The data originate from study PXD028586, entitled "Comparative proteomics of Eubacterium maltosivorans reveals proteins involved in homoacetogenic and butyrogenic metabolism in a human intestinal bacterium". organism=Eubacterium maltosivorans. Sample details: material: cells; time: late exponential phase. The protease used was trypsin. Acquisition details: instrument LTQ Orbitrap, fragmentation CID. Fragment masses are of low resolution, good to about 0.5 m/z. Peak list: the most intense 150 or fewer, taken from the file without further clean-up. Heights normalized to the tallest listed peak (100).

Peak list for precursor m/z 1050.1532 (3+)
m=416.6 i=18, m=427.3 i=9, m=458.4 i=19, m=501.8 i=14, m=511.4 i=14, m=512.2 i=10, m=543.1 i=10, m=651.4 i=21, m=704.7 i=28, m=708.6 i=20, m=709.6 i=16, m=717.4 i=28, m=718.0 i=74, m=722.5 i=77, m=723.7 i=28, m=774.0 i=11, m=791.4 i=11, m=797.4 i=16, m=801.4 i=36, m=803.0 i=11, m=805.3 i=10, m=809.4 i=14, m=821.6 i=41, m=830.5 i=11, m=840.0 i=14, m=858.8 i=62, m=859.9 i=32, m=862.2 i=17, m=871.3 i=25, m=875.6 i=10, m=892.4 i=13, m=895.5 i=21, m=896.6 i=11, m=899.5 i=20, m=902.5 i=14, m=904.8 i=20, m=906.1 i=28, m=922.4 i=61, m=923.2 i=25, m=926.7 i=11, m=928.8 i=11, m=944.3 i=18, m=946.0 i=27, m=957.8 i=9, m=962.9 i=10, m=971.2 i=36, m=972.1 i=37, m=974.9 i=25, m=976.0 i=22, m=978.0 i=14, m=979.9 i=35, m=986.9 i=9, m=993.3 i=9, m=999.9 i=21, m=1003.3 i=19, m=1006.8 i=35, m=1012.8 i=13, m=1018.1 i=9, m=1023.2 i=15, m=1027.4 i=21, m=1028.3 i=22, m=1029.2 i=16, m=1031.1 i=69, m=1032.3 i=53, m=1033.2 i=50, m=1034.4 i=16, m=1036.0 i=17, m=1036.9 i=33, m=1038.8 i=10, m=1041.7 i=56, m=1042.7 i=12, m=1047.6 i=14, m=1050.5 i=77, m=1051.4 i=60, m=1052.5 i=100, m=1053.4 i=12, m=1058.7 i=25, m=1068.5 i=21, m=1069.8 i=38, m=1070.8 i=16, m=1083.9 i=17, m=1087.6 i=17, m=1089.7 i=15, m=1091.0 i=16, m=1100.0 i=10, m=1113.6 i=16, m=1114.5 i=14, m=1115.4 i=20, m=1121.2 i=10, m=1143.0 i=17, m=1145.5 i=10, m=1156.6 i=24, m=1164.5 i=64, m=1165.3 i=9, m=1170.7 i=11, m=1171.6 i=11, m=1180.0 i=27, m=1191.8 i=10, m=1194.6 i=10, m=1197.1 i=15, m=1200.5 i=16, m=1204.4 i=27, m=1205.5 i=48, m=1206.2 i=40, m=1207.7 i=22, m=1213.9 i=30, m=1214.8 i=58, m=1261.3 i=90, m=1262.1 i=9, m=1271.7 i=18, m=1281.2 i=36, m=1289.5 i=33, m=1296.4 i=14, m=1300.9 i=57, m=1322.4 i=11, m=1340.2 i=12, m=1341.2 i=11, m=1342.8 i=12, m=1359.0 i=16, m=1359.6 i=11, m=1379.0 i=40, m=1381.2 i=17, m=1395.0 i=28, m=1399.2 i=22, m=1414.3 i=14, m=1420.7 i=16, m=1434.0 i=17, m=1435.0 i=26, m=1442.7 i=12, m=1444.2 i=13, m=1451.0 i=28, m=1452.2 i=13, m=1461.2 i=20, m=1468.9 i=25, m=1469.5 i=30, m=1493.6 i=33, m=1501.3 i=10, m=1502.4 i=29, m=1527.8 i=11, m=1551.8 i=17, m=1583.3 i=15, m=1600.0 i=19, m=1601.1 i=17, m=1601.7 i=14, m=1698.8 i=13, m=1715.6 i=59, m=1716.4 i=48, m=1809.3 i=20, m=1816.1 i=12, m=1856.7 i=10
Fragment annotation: 722.5 y6, 821.6 y7 +V, 922.4 y8 +T, 1207.7 y11 +GVE, 904.8 y16 2+, 1261.3 y22 2+, 1289.5 y23 2+ +G, 1468.9 y26 2+ +MNL, 791.4 b7, 1715.6 b15, 858.8 b15 2+, 971.2 b17 2+ +PE, 999.9 b18 2+ +G, 1164.5 b21 2+ +VET, 1213.9 b22 2+ +V, 1300.9 b23 2+ +C[Propionamide], 1451.0 b26 2+ +DGQ, 723.7 y6 isotope, 923.2 y8 isotope, 1716.4 b15 isotope
ID: LVMNLGYSHPVEMEDPEGVETVC[Propionamide]DGQTK
Match probability: 0.99
Mods: propionamide on C23
Molecular formula: C133H210N34O48S3
Calculated mass: 3147.4199 Da
Error: +5.7 ppm
Cleavages seen: 13 of 27
Taxon: Eubacterium maltosivorans